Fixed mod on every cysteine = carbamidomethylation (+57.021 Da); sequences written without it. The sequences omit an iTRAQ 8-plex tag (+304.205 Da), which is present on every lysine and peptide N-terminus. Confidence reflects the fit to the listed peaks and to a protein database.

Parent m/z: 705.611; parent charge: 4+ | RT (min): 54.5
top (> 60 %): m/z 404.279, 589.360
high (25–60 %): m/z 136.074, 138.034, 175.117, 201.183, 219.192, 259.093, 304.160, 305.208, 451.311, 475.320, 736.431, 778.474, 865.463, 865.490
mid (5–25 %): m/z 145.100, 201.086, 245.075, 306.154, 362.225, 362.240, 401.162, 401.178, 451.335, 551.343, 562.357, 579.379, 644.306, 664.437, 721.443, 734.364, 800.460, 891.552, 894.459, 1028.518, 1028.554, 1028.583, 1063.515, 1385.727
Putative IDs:
- VANFEYIDEIEAAAEEAAQK - fairly confident
Formula: C111[13C]14H195N29[15N]2O42
Calculated mass: 2818.4486 Da
Matched intensity: 51%
Cleavages seen: 9 of 19
Order taken from the database: I7-E16
Identified fragments: 136.074 imm. Y, 201.086 int(EA), 245.075 int(DE), 259.093 int(EE), 401.162 int(AAEE), 404.279 b1, 451.311 y1, 475.320 b2, 562.357 y2-NH3, 579.379 y2, 589.360 b3, 721.443 y4, 736.431 b4, 865.463 b5, 1028.518 b6

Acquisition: Material from Arachis hypogaea was analysed. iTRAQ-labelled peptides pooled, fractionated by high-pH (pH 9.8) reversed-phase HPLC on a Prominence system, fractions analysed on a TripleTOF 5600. Enzymatic digestion was performed using trypsin. Which instrument? TripleTOF 5600.